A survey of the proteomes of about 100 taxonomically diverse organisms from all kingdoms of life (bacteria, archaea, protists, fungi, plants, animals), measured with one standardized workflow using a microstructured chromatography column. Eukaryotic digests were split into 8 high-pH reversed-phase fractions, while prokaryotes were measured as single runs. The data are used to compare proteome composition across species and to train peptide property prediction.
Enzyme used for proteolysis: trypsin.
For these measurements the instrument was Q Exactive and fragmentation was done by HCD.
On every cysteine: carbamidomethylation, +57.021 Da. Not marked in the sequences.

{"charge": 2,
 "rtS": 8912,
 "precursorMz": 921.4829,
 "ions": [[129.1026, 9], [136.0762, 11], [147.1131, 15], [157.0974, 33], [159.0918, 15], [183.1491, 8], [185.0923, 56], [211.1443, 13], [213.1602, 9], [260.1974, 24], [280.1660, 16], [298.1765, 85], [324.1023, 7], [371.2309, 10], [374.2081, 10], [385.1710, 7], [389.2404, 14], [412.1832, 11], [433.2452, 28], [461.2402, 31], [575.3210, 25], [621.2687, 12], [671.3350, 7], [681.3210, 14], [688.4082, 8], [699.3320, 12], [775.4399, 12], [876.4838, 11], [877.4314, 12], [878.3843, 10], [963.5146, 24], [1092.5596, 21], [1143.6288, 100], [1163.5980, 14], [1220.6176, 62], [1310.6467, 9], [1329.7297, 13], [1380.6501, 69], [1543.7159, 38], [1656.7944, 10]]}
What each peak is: 1143.6288 (y10) | 1329.7297 (y12) | 385.1710 (b4) | 699.3320 (b7) | 681.3210 (b7-H2O) | 671.3350 (a7)
Best candidate: TPGEQSVPALNLQNAFR (prob. 60%); something unlisted (prob. 40%)
Probably mixed in: SPLYCGAESTSLWELK [z=2] - 147.1131 (y1) | 185.0923 (b2) | 260.1974 (y2) | 298.1765 (b3) | 389.2404 (y3) | 461.2402 (b4) | 575.3210 (y4) | 621.2687 (b5) | 775.4399 (y6) | 876.4838 (y7) | 963.5146 (y8) | 1092.5596 (y9) | 1163.5980 (y10) | 1220.6176 (y11) | 1380.6501 (y12) | 1543.7159 (y13) | 1656.7944 (y14)